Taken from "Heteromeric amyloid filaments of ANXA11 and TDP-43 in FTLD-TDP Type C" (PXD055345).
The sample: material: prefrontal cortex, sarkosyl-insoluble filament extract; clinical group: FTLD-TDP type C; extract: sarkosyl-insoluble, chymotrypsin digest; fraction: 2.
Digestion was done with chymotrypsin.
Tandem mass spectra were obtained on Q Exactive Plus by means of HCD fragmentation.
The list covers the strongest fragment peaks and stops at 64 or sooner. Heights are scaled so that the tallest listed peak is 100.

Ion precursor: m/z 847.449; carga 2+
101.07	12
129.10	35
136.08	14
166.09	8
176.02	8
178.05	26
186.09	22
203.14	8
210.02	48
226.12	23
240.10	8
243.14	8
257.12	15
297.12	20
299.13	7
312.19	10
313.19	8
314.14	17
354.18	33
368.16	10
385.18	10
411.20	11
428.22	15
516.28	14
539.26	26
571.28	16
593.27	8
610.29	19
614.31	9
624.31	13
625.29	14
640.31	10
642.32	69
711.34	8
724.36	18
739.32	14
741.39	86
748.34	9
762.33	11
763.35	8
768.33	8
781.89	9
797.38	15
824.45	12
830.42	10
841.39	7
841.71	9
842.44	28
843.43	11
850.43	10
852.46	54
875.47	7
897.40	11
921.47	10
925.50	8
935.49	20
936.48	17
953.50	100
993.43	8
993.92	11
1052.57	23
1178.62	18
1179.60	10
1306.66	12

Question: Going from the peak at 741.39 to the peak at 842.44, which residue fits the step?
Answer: Between the peaks lies a gap of 101.05, matching threonine (T), for which the residue mass is 101.05.

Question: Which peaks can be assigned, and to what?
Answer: imm(Q) 101.07; internal-QG 186.09; y2 203.14; internal-PQ 226.12; internal-QQ 257.12; internal-PIT 312.19; y3-H2O 313.19; internal-QGQ 314.14; internal-PQQ 354.18; internal-QGQA 385.18; internal-PQQG 411.20; y5 516.28; internal-PQQGQ 539.26; b5 571.28; internal-PQQGQA 610.29; b6-H2O 624.31; b6-NH3 625.29; b6 642.32; y7-NH3 724.36; y7 741.39; b15++ 781.89; y8 842.44; b8 852.46; b9-H2O 935.49; b9-NH3 936.48; b9 953.50; y10 1052.57; b11 1178.62; b12 1306.66

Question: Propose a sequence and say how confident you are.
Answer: KEQGQAPITPQQGQAL
Confidence: 99%
Not ruled out: none

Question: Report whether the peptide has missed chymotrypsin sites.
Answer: None were missed.

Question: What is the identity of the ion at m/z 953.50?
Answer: The ion at m/z 953.50 is b9, corresponding to the first 9 residues (KEQGQAPIT), charge 1+.